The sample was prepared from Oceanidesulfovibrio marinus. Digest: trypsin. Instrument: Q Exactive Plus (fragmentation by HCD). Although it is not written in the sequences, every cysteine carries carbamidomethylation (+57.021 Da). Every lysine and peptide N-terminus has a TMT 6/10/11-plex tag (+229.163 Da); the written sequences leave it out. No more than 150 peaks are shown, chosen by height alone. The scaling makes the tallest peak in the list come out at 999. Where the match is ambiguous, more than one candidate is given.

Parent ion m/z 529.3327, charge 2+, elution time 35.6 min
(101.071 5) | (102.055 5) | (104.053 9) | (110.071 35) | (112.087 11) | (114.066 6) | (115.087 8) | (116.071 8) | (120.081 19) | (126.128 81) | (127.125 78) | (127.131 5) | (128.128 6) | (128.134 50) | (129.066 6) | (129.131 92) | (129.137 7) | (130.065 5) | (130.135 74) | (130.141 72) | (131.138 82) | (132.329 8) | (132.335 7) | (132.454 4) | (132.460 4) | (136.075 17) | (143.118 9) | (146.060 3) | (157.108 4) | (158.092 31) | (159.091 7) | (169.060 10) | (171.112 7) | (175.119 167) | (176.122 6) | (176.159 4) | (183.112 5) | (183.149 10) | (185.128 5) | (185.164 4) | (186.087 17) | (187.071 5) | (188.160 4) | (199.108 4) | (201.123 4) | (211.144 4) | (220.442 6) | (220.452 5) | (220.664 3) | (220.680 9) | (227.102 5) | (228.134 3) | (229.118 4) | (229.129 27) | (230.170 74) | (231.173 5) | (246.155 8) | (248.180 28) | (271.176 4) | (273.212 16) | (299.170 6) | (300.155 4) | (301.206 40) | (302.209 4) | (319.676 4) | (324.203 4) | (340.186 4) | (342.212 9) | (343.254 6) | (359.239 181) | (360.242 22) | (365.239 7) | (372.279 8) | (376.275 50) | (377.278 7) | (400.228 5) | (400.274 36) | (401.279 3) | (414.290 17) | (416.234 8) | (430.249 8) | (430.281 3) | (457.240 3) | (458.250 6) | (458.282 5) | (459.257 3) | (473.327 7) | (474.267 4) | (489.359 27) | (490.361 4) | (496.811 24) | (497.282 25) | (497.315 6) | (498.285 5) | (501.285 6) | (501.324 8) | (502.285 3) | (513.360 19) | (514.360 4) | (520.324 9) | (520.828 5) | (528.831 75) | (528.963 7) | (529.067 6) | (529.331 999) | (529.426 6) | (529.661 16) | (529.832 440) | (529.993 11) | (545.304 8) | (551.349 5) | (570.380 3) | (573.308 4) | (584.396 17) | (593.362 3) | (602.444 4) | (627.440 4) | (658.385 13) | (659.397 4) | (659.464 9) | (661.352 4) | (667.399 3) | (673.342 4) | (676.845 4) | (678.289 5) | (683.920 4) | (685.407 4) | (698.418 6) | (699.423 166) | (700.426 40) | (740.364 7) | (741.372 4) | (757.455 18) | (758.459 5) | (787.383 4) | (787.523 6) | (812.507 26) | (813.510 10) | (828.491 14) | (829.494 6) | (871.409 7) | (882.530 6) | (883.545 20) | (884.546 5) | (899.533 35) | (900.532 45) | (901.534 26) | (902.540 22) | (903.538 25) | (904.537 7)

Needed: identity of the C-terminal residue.
R (arginine).

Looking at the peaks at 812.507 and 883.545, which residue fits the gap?
The step is 71.038; alanine (A) has residue mass 71.037 and matches it.

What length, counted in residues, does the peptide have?
Peptide length = 8 residues.

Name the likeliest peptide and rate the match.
{"AVLADLAR": "firm"}

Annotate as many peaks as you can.
175.119: y1 | 246.155: y2 | 359.239: y3 | 474.267: y4 | 545.304: y5 | 658.385: y6 | 757.455: y7 | 301.206: b1 | 400.274: b2 | 513.360: b3 | 584.396: b4 | 699.423: b5 | 812.507: b6 | 883.545: b7 | 157.108: y1-H2O | 158.092: y1-NH3 | 229.129: y2-NH3 | 342.212: y3-NH3 | 457.240: y4-NH3 | 273.212: a1 | 372.279: a2 | 520.324: p-H2O++ | 529.331: p++ | 185.128: int. LA | 187.071: int. AD | 201.123: int. DL-CO | 229.118: int. DL | 300.155: int. LAD | 112.087: R-NH3 immonium | 230.170: cleaved tag | 126.128: reporter | 127.125: reporter | 127.131: reporter | 128.128: reporter | 128.134: reporter | 129.131: reporter | 129.137: reporter | 130.135: reporter | 130.141: reporter | 131.138: reporter | 176.122: y1 13C | 231.173: cleaved tag 13C | 302.209: b1 13C | 360.242: y3 13C | 401.279: b2 13C | 514.360: b3 13C | 520.828: p-H2O++ 13C | 529.832: p++ 13C | 700.426: b5 13C | 758.459: y7 13C | 813.510: b6 13C | 884.546: b7 13C

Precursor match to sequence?
+1.3 ppm, based on a calculated m/z of 529.3320.

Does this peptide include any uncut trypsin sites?
Missed cleavages: none.

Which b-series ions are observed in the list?
b1, b2, b3, b4, b5, b6 and b7.